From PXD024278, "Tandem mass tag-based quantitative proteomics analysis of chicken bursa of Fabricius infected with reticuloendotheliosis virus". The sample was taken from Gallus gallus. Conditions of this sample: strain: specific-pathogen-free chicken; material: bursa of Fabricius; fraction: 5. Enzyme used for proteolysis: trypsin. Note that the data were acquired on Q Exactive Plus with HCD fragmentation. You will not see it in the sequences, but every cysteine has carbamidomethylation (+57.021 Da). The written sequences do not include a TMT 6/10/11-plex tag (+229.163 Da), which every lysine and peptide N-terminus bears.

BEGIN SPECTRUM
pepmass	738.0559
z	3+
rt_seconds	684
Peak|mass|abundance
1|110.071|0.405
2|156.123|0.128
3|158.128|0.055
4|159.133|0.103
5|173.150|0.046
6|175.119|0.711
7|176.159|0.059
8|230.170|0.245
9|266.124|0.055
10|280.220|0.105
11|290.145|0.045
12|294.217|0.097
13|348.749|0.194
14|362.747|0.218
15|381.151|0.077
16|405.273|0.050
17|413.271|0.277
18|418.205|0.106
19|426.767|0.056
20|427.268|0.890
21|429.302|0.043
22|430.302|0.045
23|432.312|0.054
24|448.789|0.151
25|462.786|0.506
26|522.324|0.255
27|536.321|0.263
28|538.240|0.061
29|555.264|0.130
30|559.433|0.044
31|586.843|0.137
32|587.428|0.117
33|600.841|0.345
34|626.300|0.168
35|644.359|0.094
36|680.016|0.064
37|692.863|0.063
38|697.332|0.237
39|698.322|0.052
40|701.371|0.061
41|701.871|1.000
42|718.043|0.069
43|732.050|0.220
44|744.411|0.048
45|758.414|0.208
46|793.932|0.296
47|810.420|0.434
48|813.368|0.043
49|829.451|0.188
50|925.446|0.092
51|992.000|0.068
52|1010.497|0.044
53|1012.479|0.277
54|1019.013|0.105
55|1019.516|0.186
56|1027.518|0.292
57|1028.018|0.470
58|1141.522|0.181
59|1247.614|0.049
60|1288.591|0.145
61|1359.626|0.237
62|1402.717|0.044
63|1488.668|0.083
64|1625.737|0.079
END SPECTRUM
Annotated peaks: 175.12 y1+ +R; 290.15 y2+ +D; 418.21 y3+ +Q; 555.26 y4+ +H; 626.30 y5+ +A; 697.33 y6+ +A; 810.42 y7+ +L; 925.45 y8+ +D; 1012.48 y9+ +S; 1141.52 y10+ +E; 1288.59 y11+ +F; 1359.63 y12+ +A; 1488.67 y13+ +E; 1625.74 y14+ +H; 813.37 y14++; 587.43 b1+ +K; 294.22 b1++; 362.75 b2++ +H; 427.27 b3++ +E; 462.79 b4++ +A; 536.32 b5++ +F; 600.84 b6++ +E; 644.36 b7++ +S; 701.87 b8++ +D; 758.41 b9++ +L; 793.93 b10++ +A; 829.45 b11++ +A; 1019.52 b14++ +HQD; 538.24 y4-NH3+; 692.86 b8-H2O++; 559.43 a1+; 732.05 prec-H2O+++; 266.12 int(HQ); 381.15 int(HQD); 110.07 immonium H; 230.17 tag ion
Candidates:
1) KHEAFESDLAAHQDR: secure
PTMs: only the fixed ones
Chemical formula: C90[13C]8H152N26[15N]2O30
Calculated monoisotopic mass: 2211.1438 Da
Matched intensity: 73%
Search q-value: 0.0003
Precursor neutral mass: 2211.146 Da
Order taken from the database: none